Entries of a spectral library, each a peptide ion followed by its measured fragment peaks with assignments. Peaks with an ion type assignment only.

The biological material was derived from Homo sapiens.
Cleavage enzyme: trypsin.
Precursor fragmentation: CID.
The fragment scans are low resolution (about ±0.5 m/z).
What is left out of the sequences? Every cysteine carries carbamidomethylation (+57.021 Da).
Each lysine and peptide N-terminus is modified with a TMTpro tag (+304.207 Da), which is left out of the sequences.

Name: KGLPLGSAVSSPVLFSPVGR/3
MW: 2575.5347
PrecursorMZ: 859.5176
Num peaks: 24
454.27 759 b3^2+
559.34 354 b5^2+
587.90 186 b6^2+
631.88 254 b7^2+
662.37 331 y6
666.94 770 b8^2+
716.45 858 b9^2+
760.43 491 b10^2+
775.53 269 y7
794.45 560 b2
803.42 374 b11^2+
826.37 280 y17-18^2+
907.65 358 b3
971.55 999 y9
972.62 731 y9 M+1
1058.56 580 y10
1059.56 333 y10 M+1
1145.60 866 y11
1146.66 734 y11 M+1
1244.71 330 y12
1245.65 279 y12 M+1
1459.87 211 y15
1669.95 300 y17
1670.94 300 y17 M+1
Conf.: 0.99

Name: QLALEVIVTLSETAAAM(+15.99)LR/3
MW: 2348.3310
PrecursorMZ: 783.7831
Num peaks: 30
288.21 163 y2
435.25 372 y3
506.27 506 y4
507.27 121 y4 M+1
577.33 535 y5
578.30 191 y5 M+1
627.35 418 b9-18^2+
636.40 177 b9^2+
648.36 308 y6
649.35 137 y6 M+1
683.91 669 b10-18^2+
692.90 131 b10^2+
736.42 178 b11^2+
749.37 304 y7
750.40 167 y7 M+1
842.46 98 b5-17 or b13-18^2+
851.47 126 b13^2+
859.50 80 b5
860.43 108 y8-18
877.97 659 b14-18^2+
878.46 999 y8
887.02 81 b14^2+
923.02 436 b15^2+
947.47 87 y9-18
958.03 214 b16^2+
965.50 374 y9
966.49 236 y9 M+1
1031.51 174 b17^2+
1088.60 139 b18^2+
1170.75 97 b8
Conf.: 0.99

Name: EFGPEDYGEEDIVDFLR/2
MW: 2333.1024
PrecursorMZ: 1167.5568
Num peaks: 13
434.17 357 b1
435.30 418 y3
581.28 271 b2
762.48 721 y6
763.41 293 y6 M+1
864.30 234 b5
979.48 999 b6
1006.60 277 y8
1355.62 792 y11
1572.66 405 b11
1753.71 166 y15
1900.76 686 y16
1901.79 660 y16 M+1
Conf.: 0.99

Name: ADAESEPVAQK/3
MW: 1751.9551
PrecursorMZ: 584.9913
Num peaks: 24
290.21 39 y2^2+
325.75 106 y3^2+
423.74 907 y5^2+
445.16 93 b6-18^2+
451.34 747 y1
452.28 124 y1 M+1
454.23 51 b6^2+
502.74 158 b7^2+
552.31 360 b8^2+
562.38 347 b3
563.38 132 b3 M+1
650.40 260 y3
651.37 78 y3 M+1
651.82 50 b10^2+
691.39 154 b4
778.38 58 b5
846.56 85 y5
889.42 67 b6-18
890.51 33 b6-18 M+1
907.45 999 b6
908.42 301 b6 M+1
1103.60 88 b8
1104.64 41 b8 M+1
1174.53 37 b9
Conf.: 0.99